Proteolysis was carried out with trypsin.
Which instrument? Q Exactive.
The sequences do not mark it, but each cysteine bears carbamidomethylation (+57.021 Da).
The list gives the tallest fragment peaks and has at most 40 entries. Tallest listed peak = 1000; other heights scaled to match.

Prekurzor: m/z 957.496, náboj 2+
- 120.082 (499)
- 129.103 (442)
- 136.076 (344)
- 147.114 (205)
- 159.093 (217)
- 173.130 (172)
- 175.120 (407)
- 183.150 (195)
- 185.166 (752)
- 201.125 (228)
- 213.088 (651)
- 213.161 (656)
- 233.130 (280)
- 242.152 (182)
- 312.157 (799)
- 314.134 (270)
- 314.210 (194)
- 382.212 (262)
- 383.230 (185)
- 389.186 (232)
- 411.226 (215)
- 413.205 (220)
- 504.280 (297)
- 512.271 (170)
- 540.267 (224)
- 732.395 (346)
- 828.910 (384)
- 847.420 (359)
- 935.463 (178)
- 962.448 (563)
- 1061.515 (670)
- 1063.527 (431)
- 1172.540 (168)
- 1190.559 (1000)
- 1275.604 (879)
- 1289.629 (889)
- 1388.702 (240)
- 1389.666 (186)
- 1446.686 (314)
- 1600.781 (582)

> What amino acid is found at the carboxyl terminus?
R, arginine.

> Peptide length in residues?
A total of 17 residues.

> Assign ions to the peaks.
173.130 (internal VT-CO); 175.120 (y1); 185.166 (a2); 201.125 (internal VT); 213.088 (internal PD); 213.161 (b2); 312.157 (internal PDV); 314.134 (internal TPD); 314.210 (b3); 411.226 (internal PDVV); 413.205 (internal VTPD); 504.280 (y4); 540.267 (internal PDVVE); 732.395 (y6); 847.420 (y7); 962.448 (y8); 1061.515 (y9); 1172.540 (y10-H2O); 1190.559 (y10); 1289.629 (y11); 1388.702 (y12); 1600.781 (y14)

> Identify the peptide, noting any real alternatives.
1) IVTPDVVEVDDLDETVR, secure

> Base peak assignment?
m/z 1190.559 represents y10, namely the last 10 residues (EVDDLDETVR), charge 1+.

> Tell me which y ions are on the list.
y1, y4, y6, y7, y8, y9, y10, y11, y12 and y14.

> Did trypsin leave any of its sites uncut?
It has none.

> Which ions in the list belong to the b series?
b2 and b3.